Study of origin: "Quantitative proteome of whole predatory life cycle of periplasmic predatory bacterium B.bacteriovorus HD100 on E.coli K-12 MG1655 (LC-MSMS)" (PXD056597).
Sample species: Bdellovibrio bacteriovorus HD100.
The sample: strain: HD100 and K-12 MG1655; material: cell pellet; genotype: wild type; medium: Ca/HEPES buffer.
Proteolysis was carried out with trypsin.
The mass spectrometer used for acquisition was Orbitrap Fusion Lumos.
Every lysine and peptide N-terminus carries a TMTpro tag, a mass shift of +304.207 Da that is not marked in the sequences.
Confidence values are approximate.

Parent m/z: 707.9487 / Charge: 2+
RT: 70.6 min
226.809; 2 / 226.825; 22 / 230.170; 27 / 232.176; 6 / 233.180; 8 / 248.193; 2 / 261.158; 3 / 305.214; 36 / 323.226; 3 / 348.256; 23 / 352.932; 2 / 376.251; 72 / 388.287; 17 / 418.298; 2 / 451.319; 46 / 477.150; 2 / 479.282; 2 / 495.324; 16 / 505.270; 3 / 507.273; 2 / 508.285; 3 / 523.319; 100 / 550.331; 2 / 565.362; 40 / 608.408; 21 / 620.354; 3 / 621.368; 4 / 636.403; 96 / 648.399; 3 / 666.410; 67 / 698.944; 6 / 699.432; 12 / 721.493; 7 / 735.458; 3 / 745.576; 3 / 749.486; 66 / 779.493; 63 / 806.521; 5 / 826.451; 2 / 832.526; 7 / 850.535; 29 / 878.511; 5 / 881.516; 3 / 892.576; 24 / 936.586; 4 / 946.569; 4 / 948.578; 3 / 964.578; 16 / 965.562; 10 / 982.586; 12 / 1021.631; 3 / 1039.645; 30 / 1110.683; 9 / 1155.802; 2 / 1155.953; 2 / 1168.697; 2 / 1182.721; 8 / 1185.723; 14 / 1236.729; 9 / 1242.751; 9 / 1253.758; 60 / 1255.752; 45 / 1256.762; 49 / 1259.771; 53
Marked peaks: 261.158 -> FI internal, 305.214 -> cleaved tag, 348.256 -> a1, 376.251 -> b1, 451.319 -> y1, 495.324 -> a2, 523.319 -> b2, 565.362 -> y2, 608.408 -> a3, 636.403 -> b3, 648.399 -> y3-H2O, 666.410 -> y3, 698.944 -> parent-H2O++, 699.432 -> parent-NH3++, 721.493 -> a4, 749.486 -> b4, 779.493 -> y4, 832.526 -> b5-H2O, 850.535 -> b5, 892.576 -> y5, 936.586 -> a6, 946.569 -> b6-H2O, 964.578 -> b6, 1021.631 -> y6-H2O, 1039.645 -> y6
Likeliest peptide: AFILTNK [secure, 99%]
Molecular formula: C54[13C]14H113N11[15N]4O16; Precursor mass error: -0.9 ppm; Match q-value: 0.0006; Species: Bdellovibrio bacteriovorus; Measured neutral mass: 1413.883 Da